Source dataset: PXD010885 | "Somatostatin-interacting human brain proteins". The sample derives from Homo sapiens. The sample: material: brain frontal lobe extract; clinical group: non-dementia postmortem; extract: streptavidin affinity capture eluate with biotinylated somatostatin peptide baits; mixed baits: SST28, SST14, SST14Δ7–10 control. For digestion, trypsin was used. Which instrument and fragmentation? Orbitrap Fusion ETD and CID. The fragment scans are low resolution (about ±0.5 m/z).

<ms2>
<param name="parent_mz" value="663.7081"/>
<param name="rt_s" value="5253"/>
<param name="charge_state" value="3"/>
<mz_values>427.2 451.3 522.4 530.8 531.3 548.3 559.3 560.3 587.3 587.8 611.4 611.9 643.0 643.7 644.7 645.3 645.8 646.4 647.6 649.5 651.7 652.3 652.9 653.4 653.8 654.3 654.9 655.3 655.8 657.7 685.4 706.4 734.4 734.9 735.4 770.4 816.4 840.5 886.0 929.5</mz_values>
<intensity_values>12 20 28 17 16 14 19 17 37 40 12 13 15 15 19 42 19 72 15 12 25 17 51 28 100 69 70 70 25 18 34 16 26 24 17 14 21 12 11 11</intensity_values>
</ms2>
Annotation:
652.9: b8 2+
587.3: b7 2+
685.4: y3
522.4: y2
734.4: b9 2+
816.4: y4
451.3: y1
530.8: b6 2+
929.5: y5
Shortlist:
#1 LDHK[iTRAQ8plex]FDLMYAK[iTRAQ8plex]: confident
Modifications: an iTRAQ 8-plex tag on K4 and an iTRAQ 8-plex tag on K11 | Intensity explained: 22% | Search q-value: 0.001 | Precursor neutral mass: 1988.102 Da | Residues the ladder does not order: L1-D6